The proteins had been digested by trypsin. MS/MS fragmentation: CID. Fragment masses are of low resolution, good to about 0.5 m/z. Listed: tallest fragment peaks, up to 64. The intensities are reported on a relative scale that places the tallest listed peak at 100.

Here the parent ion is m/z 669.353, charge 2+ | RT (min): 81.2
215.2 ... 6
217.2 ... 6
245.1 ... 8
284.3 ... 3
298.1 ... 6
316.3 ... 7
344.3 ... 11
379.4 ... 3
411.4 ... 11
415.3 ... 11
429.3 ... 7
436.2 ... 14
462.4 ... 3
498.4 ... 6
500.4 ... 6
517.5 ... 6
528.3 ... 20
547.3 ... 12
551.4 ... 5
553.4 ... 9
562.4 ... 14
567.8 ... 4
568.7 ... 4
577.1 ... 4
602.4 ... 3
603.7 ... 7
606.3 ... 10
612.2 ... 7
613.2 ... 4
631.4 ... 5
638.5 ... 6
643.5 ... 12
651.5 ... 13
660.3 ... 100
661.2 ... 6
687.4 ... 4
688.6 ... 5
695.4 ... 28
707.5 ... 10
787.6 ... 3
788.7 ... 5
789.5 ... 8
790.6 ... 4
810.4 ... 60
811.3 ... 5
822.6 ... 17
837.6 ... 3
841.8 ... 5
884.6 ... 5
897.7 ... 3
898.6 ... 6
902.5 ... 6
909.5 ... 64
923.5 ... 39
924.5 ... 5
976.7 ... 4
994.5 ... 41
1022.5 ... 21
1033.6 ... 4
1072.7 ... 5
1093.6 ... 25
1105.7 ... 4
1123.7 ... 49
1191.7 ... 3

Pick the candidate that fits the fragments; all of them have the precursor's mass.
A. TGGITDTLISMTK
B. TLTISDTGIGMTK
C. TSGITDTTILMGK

Choose B, TLTISDTGIGMTK. A count of matched b and y ions gives 2 for A, 17 for B and 1 for C.

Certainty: high
Matched peaks: 379.4 (y3 +MTK) | 436.2 (y4 +G) | 606.3 (y6 +GI) | 707.5 (y7 +T) | 822.6 (y8 +D) | 909.5 (y9 +S) | 1022.5 (y10 +I) | 1123.7 (y11 +T) | 562.4 (y11++) | 215.2 (b2 +TL) | 316.3 (b3 +T) | 429.3 (b4 +I) | 631.4 (b6 +SD) | 789.5 (b8 +TG) | 902.5 (b9 +I) | 1191.7 (b12 +GMT) | 553.4 (y11-H2O++) | 411.4 (b4-H2O) | 498.4 (b5-H2O) | 884.6 (b9-H2O) | 1072.7 (b11-H2O) | 660.3 (precursor-H2O++) | 790.6 (b8 iso1)